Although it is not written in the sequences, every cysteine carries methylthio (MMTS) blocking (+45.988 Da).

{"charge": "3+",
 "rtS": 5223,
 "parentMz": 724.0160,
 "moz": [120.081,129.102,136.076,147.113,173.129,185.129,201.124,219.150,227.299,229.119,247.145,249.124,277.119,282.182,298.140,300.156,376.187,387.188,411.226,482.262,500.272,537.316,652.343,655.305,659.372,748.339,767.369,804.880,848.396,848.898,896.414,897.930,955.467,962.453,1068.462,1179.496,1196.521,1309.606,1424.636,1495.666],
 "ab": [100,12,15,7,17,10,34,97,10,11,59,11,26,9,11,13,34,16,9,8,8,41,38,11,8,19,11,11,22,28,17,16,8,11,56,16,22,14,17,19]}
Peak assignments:
m/z 147.113: y1
m/z 537.316: y4
m/z 652.343: y5
m/z 767.369: y6
m/z 896.414: y7
m/z 1068.462: y9
m/z 1196.521: y10
m/z 1309.606: y11
m/z 655.305: y11 2+
m/z 1424.636: y12
m/z 1495.666: y13
m/z 748.339: y13 2+
m/z 804.880: y14 2+
m/z 848.396: y15 2+
m/z 897.930: y16 2+
m/z 962.453: y17 2+
m/z 247.145: b2
m/z 376.187: b3
m/z 129.102: y1-H2O
m/z 1179.496: y10-NH3
m/z 219.150: a2
m/z 173.129: internal SL-CO
m/z 185.129: internal LA
m/z 201.124: internal SL
m/z 229.119: internal EV
m/z 249.124: internal FE-CO
m/z 277.119: internal FE
m/z 300.156: internal LAD
m/z 387.188: internal SLAD
m/z 120.081: Imm-F
m/z 136.076: Imm-Y
m/z 848.898: y15 2+ M+1
Best match: VFEVSLADLQGDEDN(deam)AYRK
Confidence in the match: secure
Alternatives: none
Calculated mass: 2169.0226 Da; Precursor mass error: +1.6 ppm; Cleavages seen: 14 of 18; Protein's organism: Arabidopsis thaliana; Precursor neutral mass: 2169.026 Da; Order taken from the database: V1-F2, G11-D12, A16-R18

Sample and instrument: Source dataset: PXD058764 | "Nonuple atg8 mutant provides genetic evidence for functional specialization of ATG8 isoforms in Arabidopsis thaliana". organism=Arabidopsis thaliana. Recorded for this sample: strain: Col-0; material: seedlings, 7-day-old; extract: streptavidin pull-down of biotinylated proteins, on-bead trypsin digest. Digestion was done with trypsin. How were the spectra acquired? On Orbitrap Exploris 480, using HCD.